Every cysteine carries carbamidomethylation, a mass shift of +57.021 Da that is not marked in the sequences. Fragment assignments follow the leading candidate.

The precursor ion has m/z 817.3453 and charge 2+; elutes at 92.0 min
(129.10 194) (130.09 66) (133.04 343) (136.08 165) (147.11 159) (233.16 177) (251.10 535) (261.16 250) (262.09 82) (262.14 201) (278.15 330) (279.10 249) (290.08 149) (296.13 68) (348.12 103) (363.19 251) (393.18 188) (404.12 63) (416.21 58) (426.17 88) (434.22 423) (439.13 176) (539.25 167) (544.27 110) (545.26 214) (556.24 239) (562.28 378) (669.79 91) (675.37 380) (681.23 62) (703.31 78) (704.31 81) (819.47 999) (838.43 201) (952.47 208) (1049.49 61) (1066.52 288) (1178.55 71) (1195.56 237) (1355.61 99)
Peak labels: 147.11 y_1, 262.14 y_2, 363.19 y_3, 434.22 y_4, 562.28 y_5, 675.37 y_6, 838.43 y_7, 952.47 y_8, 1066.52 y_9, 1195.56 y_10, 279.10 b_2, 439.13 b_3, 129.10 y_1-H2O, 130.09 y_1-NH3, 416.21 y_4-H2O, 544.27 y_5-H2O, 545.26 y_5-NH3, 1049.49 y_9-NH3, 669.79 y_11-NH3++, 251.10 a_2, 262.09 CE-CO internal, 290.08 CE internal, 404.12 CEN internal, 133.04 imm(C(cam)), 136.08 imm(Y)
Match: DYCENNYIQATDK
P(correct): 0.99
Modifications: only the fixed ones
Calculated monoisotopic mass: 1632.6726 Da
Mass error: +2.1 ppm
Matched intensity: 64%
From protein: Abl interactor 1 (ABI1, Q8IZP0)
Location: 31-43
Taxon: Homo sapiens
Measured neutral mass: 1632.676 Da

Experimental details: The sample comes from Homo sapiens. Sample details: material: peripheral blood mononuclear cell nuclear extract; treatment: none (nuclear proteome); extract: nuclear extract, FASP digest; method: label-free, SAX fractionation; fraction: SAX pH 8. MS2 fragmentation method: HCD.